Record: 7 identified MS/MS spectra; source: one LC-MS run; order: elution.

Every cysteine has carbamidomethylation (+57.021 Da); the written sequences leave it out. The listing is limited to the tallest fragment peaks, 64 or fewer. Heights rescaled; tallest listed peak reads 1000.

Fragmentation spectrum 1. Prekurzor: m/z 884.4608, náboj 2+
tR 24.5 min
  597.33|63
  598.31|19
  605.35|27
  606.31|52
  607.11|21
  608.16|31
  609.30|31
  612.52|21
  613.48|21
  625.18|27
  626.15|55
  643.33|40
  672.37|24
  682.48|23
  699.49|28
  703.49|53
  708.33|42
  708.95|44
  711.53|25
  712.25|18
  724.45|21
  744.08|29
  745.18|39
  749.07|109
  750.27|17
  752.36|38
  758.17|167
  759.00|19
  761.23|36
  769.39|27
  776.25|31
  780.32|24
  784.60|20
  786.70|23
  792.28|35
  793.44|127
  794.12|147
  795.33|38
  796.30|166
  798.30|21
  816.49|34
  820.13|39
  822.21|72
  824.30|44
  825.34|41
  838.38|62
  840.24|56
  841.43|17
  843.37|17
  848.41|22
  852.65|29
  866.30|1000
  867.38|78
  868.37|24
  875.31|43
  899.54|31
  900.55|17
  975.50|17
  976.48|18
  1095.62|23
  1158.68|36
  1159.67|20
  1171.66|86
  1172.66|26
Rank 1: KGCKVVGAVGSDEKVAY as its M+1 isotope
Assignment confidence: secure
Lower-ranked matches: -
Modified residues: only the fixed ones
Protein's organism: Homo sapiens
Precursor neutral mass: 1766.907 Da (M+1 peak)
Order taken from the database: K1-V6, G7-V9, G10-S11, E13-V15, A16-Y17
Assignments:
  597.33|63 <?>
  598.31|19 <?>
  605.35|27 <?>
  606.31|52 <?>
  607.11|21 <?>
  608.16|31 <?>
  609.30|31 <y5>
  612.52|21 <?>
  613.48|21 <?>
  625.18|27 <?>
  626.15|55 <?>
  643.33|40 <?>
  672.37|24 <b6>
  682.48|23 <?>
  699.49|28 <?>
  703.49|53 <?>
  708.33|42 <?>
  708.95|44 <?>
  711.53|25 <?>
  712.25|18 <?>
  724.45|21 <y6>
  744.08|29 <?>
  745.18|39 <?>
  749.07|109 <b15-H2O^2>
  750.27|17 <?>
  752.36|38 <?>
  758.17|167 <b15^2>
  759.00|19 <?>
  761.23|36 <?>
  769.39|27 <?>
  776.25|31 <?>
  780.32|24 <?>
  784.60|20 <?>
  786.70|23 <?>
  792.28|35 <?>
  793.44|127 <y7-H2O or b16^2>
  794.12|147 <?>
  795.33|38 <?>
  796.30|166 <?>
  798.30|21 <?>
  816.49|34 <?>
  820.13|39 <?>
  822.21|72 <?>
  824.30|44 <?>
  825.34|41 <?>
  838.38|62 <?>
  840.24|56 <?>
  841.43|17 <?>
  843.37|17 <?>
  848.41|22 <?>
  852.65|29 <?>
  866.30|1000 <?>
  867.38|78 <?>
  868.37|24 <?>
  875.31|43 <?>
  899.54|31 <b9>
  900.55|17 <b9 M+1>
  975.50|17 <?>
  976.48|18 <?>
  1095.62|23 <y11>
  1158.68|36 <b12>
  1159.67|20 <b12 M+1>
  1171.66|86 <?>
  1172.66|26 <?>

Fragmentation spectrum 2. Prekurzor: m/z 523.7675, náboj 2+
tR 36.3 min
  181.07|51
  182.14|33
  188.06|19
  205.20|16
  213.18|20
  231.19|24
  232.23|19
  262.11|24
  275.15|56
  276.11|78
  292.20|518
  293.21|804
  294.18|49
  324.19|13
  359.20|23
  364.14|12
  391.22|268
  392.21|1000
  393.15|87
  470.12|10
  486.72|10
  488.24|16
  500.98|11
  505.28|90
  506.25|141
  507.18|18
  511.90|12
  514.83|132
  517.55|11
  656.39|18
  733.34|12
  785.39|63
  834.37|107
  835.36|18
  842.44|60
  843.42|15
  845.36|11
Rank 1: LVTRADEGW
Assignment confidence: secure
Lower-ranked matches: -
Modified residues: none
Protein's organism: Homo sapiens
Precursor neutral mass: 1045.520 Da
Peptide ends: one end was not made by the enzyme
Order taken from the database: L1-V2, T3-A5
Assignments:
  181.07|51 <?>
  182.14|33 <?>
  188.06|19 <?>
  205.20|16 <?>
  213.18|20 <?>
  231.19|24 <?>
  232.23|19 <?>
  262.11|24 <y2>
  275.15|56 <?>
  276.11|78 <?>
  292.20|518 <?>
  293.21|804 <?>
  294.18|49 <?>
  324.19|13 <?>
  359.20|23 <?>
  364.14|12 <?>
  391.22|268 <y3>
  392.21|1000 <?>
  393.15|87 <?>
  470.12|10 <?>
  486.72|10 <?>
  488.24|16 <?>
  500.98|11 <?>
  505.28|90 <?>
  506.25|141 <y4>
  507.18|18 <y4 M+1>
  511.90|12 <?>
  514.83|132 <parent-H2O^2>
  517.55|11 <?>
  656.39|18 <b6>
  733.34|12 <?>
  785.39|63 <b7>
  834.37|107 <y7>
  835.36|18 <y7 M+1>
  842.44|60 <b8>
  843.42|15 <b8 M+1>
  845.36|11 <?>

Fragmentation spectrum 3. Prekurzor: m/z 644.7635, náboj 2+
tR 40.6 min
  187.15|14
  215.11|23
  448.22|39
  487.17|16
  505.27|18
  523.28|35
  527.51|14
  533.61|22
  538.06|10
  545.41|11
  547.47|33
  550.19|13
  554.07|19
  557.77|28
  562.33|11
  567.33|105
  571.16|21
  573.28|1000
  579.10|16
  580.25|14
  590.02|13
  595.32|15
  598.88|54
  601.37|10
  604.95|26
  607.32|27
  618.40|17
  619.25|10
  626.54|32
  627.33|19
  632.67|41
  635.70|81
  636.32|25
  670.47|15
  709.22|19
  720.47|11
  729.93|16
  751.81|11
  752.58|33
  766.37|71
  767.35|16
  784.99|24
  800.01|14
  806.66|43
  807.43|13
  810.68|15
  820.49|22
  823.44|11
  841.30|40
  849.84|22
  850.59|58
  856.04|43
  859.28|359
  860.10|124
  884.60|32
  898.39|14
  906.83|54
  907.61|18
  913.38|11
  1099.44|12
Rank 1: SSSGGFGGGFGGGSGGG
Assignment confidence: probable
Lower-ranked matches: -
Modified residues: none
Protein's organism: Homo sapiens
Precursor neutral mass: 1287.512 Da
Peptide ends: one end was not made by the enzyme
Order taken from the database: S1-F6, G7-F10, G11-G17
Assignments:
  187.15|14 <?>
  215.11|23 <?>
  448.22|39 <y7>
  487.17|16 <?>
  505.27|18 <?>
  523.28|35 <b6>
  527.51|14 <?>
  533.61|22 <?>
  538.06|10 <?>
  545.41|11 <?>
  547.47|33 <?>
  550.19|13 <?>
  554.07|19 <?>
  557.77|28 <?>
  562.33|11 <?>
  567.33|105 <?>
  571.16|21 <?>
  573.28|1000 <?>
  579.10|16 <?>
  580.25|14 <?>
  590.02|13 <?>
  595.32|15 <?>
  598.88|54 <?>
  601.37|10 <?>
  604.95|26 <?>
  607.32|27 <?>
  618.40|17 <?>
  619.25|10 <?>
  626.54|32 <?>
  627.33|19 <?>
  632.67|41 <?>
  635.70|81 <parent-H2O^2>
  636.32|25 <?>
  670.47|15 <?>
  709.22|19 <?>
  720.47|11 <?>
  729.93|16 <?>
  751.81|11 <?>
  752.58|33 <?>
  766.37|71 <y11>
  767.35|16 <y11 M+1>
  784.99|24 <?>
  800.01|14 <?>
  806.66|43 <?>
  807.43|13 <?>
  810.68|15 <?>
  820.49|22 <?>
  823.44|11 <?>
  841.30|40 <b10>
  849.84|22 <?>
  850.59|58 <?>
  856.04|43 <?>
  859.28|359 <?>
  860.10|124 <?>
  884.60|32 <?>
  898.39|14 <?>
  906.83|54 <?>
  907.61|18 <?>
  913.38|11 <?>
  1099.44|12 <?>

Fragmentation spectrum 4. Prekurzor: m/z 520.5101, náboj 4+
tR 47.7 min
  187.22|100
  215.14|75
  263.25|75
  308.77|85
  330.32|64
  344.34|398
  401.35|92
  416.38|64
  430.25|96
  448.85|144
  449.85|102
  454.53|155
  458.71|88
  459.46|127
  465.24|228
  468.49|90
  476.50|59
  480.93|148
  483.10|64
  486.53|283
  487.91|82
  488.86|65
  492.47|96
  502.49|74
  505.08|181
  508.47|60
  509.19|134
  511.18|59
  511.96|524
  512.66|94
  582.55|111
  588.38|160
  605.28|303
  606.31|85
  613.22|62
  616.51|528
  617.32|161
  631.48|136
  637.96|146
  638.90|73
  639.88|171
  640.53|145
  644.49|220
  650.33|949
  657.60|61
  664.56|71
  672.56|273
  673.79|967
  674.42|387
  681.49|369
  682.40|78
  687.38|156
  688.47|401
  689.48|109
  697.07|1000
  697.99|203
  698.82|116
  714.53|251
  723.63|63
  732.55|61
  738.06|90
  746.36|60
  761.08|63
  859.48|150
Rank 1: RLECGANDMKVSLGKCQL
Assignment confidence: secure
Lower-ranked matches: -
Modified residues: only the fixed ones
Protein's organism: Homo sapiens
Precursor neutral mass: 2078.011 Da
Peptide ends: one end was not made by the enzyme
Order taken from the database: R1-C4, M9-V11, G14-Q17
Assignments:
  187.22|100 <?>
  215.14|75 <?>
  263.25|75 <?>
  308.77|85 <b5^2>
  330.32|64 <?>
  344.34|398 <b6^2>
  401.35|92 <b7^2>
  416.38|64 <?>
  430.25|96 <?>
  448.85|144 <?>
  449.85|102 <?>
  454.53|155 <?>
  458.71|88 <b8^2>
  459.46|127 <?>
  465.24|228 <y12^3>
  468.49|90 <?>
  476.50|59 <?>
  480.93|148 <?>
  483.10|64 <?>
  486.53|283 <?>
  487.91|82 <?>
  488.86|65 <?>
  492.47|96 <b13^3>
  502.49|74 <?>
  505.08|181 <?>
  508.47|60 <?>
  509.19|134 <?>
  511.18|59 <?>
  511.96|524 <?>
  512.66|94 <?>
  582.55|111 <y10^2>
  588.38|160 <?>
  605.28|303 <y5>
  606.31|85 <y5 M+1>
  613.22|62 <?>
  616.51|528 <b5>
  617.32|161 <b5 M+1>
  631.48|136 <?>
  637.96|146 <b11^2>
  638.90|73 <?>
  639.88|171 <y11^2>
  640.53|145 <?>
  644.49|220 <?>
  650.33|949 <b17^3>
  657.60|61 <?>
  664.56|71 <?>
  672.56|273 <b12-H2O^2>
  673.79|967 <?>
  674.42|387 <?>
  681.49|369 <b12^2>
  682.40|78 <?>
  687.38|156 <b6>
  688.47|401 <?>
  689.48|109 <?>
  697.07|1000 <y12^2>
  697.99|203 <?>
  698.82|116 <?>
  714.53|251 <?>
  723.63|63 <?>
  732.55|61 <y13^2>
  738.06|90 <b13^2>
  746.36|60 <?>
  761.08|63 <y14^2>
  859.48|150 <?>

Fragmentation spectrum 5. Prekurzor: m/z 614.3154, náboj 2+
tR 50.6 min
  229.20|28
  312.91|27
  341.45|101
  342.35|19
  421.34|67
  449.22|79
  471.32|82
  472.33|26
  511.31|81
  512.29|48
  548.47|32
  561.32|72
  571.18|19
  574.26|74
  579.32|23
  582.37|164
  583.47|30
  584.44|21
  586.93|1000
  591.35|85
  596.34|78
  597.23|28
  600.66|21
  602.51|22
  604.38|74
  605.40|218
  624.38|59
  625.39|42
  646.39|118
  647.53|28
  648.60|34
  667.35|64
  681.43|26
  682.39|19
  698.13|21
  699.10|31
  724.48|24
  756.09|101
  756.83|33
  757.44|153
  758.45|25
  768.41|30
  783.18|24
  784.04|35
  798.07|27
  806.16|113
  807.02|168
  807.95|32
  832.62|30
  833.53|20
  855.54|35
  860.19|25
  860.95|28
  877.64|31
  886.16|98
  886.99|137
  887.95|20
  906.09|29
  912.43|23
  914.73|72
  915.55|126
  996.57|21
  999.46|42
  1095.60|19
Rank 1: VGNEAPVTGSSPL
Assignment confidence: probable
Lower-ranked matches: -
Modified residues: none
Protein's organism: Homo sapiens
Precursor neutral mass: 1226.616 Da
Peptide ends: one end was not made by the enzyme
Order taken from the database: V1-A5, P6-V7, G9-S10, P12-L13
Assignments:
  229.20|28 <y2>
  312.91|27 <?>
  341.45|101 <?>
  342.35|19 <?>
  421.34|67 <?>
  449.22|79 <?>
  471.32|82 <b5>
  472.33|26 <b5 M+1>
  511.31|81 <?>
  512.29|48 <?>
  548.47|32 <?>
  561.32|72 <y6>
  571.18|19 <?>
  574.26|74 <?>
  579.32|23 <?>
  582.37|164 <?>
  583.47|30 <?>
  584.44|21 <?>
  586.93|1000 <?>
  591.35|85 <?>
  596.34|78 <?>
  597.23|28 <?>
  600.66|21 <?>
  602.51|22 <?>
  604.38|74 <?>
  605.40|218 <parent-H2O^2>
  624.38|59 <?>
  625.39|42 <?>
  646.39|118 <?>
  647.53|28 <?>
  648.60|34 <?>
  667.35|64 <b7>
  681.43|26 <?>
  682.39|19 <?>
  698.13|21 <?>
  699.10|31 <?>
  724.48|24 <?>
  756.09|101 <?>
  756.83|33 <?>
  757.44|153 <y8>
  758.45|25 <y8 M+1>
  768.41|30 <b8>
  783.18|24 <?>
  784.04|35 <?>
  798.07|27 <?>
  806.16|113 <?>
  807.02|168 <?>
  807.95|32 <?>
  832.62|30 <?>
  833.53|20 <?>
  855.54|35 <?>
  860.19|25 <?>
  860.95|28 <?>
  877.64|31 <?>
  886.16|98 <?>
  886.99|137 <?>
  887.95|20 <?>
  906.09|29 <?>
  912.43|23 <b10>
  914.73|72 <?>
  915.55|126 <?>
  996.57|21 <?>
  999.46|42 <b11>
  1095.60|19 <?>

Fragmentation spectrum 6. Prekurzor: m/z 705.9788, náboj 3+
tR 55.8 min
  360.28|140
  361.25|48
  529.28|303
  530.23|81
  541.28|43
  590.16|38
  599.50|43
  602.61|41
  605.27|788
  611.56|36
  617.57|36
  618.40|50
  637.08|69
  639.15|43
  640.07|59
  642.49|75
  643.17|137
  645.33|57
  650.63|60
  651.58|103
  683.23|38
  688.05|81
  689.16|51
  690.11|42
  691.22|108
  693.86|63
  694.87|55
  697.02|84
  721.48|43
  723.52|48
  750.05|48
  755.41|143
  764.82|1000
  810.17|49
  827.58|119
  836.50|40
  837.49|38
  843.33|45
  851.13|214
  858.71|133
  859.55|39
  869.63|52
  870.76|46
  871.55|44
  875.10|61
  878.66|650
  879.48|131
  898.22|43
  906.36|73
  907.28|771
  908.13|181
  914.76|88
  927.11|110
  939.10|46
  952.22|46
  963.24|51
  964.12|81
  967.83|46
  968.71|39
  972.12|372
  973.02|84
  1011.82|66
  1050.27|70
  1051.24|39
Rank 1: TADSSGGSTPDRGHDWGAPPF as its M+1 isotope
Assignment confidence: probable
Lower-ranked matches: -
Modified residues: none
Protein's organism: Homo sapiens
Precursor neutral mass: 2114.915 Da (M+1 peak)
Order taken from the database: T1-A2, G6-D15, W16-A18, P20-F21
Assignments:
  360.28|140 <y3>
  361.25|48 <y3 M+1>
  529.28|303 <?>
  530.23|81 <?>
  541.28|43 <?>
  590.16|38 <?>
  599.50|43 <?>
  602.61|41 <?>
  605.27|788 <?>
  611.56|36 <?>
  617.57|36 <?>
  618.40|50 <?>
  637.08|69 <?>
  639.15|43 <?>
  640.07|59 <?>
  642.49|75 <?>
  643.17|137 <?>
  645.33|57 <?>
  650.63|60 <?>
  651.58|103 <?>
  683.23|38 <?>
  688.05|81 <?>
  689.16|51 <?>
  690.11|42 <?>
  691.22|108 <?>
  693.86|63 <?>
  694.87|55 <?>
  697.02|84 <?>
  721.48|43 <b15^2>
  723.52|48 <?>
  750.05|48 <?>
  755.41|143 <?>
  764.82|1000 <?>
  810.17|49 <?>
  827.58|119 <y16^2>
  836.50|40 <?>
  837.49|38 <?>
  843.33|45 <?>
  851.13|214 <?>
  858.71|133 <?>
  859.55|39 <?>
  869.63|52 <?>
  870.76|46 <?>
  871.55|44 <?>
  875.10|61 <?>
  878.66|650 <b18^2>
  879.48|131 <?>
  898.22|43 <?>
  906.36|73 <?>
  907.28|771 <?>
  908.13|181 <?>
  914.76|88 <y18^2>
  927.11|110 <b19^2>
  939.10|46 <?>
  952.22|46 <?>
  963.24|51 <?>
  964.12|81 <?>
  967.83|46 <?>
  968.71|39 <?>
  972.12|372 <y19^2>
  973.02|84 <?>
  1011.82|66 <?>
  1050.27|70 <?>
  1051.24|39 <?>

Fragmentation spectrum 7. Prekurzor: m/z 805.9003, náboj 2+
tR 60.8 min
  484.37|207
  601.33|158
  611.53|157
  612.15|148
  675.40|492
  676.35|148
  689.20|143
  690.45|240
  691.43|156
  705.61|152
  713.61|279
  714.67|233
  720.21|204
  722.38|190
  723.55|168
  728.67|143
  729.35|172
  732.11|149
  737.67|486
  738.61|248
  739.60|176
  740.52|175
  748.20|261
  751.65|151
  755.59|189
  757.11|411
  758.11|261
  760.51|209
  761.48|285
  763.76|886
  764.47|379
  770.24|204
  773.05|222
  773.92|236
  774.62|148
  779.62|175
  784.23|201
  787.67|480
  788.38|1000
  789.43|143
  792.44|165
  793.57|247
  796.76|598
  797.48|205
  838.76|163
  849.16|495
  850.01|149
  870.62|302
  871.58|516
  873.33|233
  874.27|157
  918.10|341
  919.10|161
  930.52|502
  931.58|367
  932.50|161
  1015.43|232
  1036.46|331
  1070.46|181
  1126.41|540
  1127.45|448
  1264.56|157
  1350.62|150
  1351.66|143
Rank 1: FINSLDESTQESKL
Assignment confidence: probable
Lower-ranked matches: -
Modified residues: none
Protein's organism: Homo sapiens
Precursor neutral mass: 1609.786 Da
Peptide ends: one end was not made by the enzyme
Order taken from the database: F1-I2, N3-L5, T9-E11, S12-L14
Assignments:
  484.37|207 <?>
  601.33|158 <?>
  611.53|157 <?>
  612.15|148 <?>
  675.40|492 <?>
  676.35|148 <?>
  689.20|143 <?>
  690.45|240 <b6>
  691.43|156 <?>
  705.61|152 <y6>
  713.61|279 <?>
  714.67|233 <?>
  720.21|204 <?>
  722.38|190 <?>
  723.55|168 <?>
  728.67|143 <?>
  729.35|172 <?>
  732.11|149 <?>
  737.67|486 <?>
  738.61|248 <?>
  739.60|176 <?>
  740.52|175 <?>
  748.20|261 <?>
  751.65|151 <?>
  755.59|189 <?>
  757.11|411 <?>
  758.11|261 <?>
  760.51|209 <?>
  761.48|285 <?>
  763.76|886 <?>
  764.47|379 <?>
  770.24|204 <?>
  773.05|222 <?>
  773.92|236 <?>
  774.62|148 <?>
  779.62|175 <?>
  784.23|201 <?>
  787.67|480 <?>
  788.38|1000 <?>
  789.43|143 <?>
  792.44|165 <y7>
  793.57|247 <?>
  796.76|598 <parent-H2O^2>
  797.48|205 <?>
  838.76|163 <?>
  849.16|495 <?>
  850.01|149 <?>
  870.62|302 <?>
  871.58|516 <?>
  873.33|233 <?>
  874.27|157 <?>
  918.10|341 <?>
  919.10|161 <?>
  930.52|502 <?>
  931.58|367 <?>
  932.50|161 <?>
  1015.43|232 <?>
  1036.46|331 <y9>
  1070.46|181 <?>
  1126.41|540 <?>
  1127.45|448 <?>
  1264.56|157 <b11>
  1350.62|150 <y12>
  1351.66|143 <?>

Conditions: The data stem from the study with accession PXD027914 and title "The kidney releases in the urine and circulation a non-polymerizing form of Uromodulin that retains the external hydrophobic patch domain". Species sampled: Homo sapiens. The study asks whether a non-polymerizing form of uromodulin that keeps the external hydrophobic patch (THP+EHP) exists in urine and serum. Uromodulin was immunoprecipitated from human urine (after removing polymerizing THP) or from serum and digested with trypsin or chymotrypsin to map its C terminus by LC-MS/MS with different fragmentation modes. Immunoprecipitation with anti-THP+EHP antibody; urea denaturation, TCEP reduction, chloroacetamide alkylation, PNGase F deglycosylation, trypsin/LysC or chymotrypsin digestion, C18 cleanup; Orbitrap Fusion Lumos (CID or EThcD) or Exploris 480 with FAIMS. Conditions of this sample: method: Orbitrap Fusion Lumos, chymotrypsin digest, CID. Protease: chymotrypsin. Precursor fragmentation: CID. Fragments were measured at unit resolution, so match them within 0.5 m/z.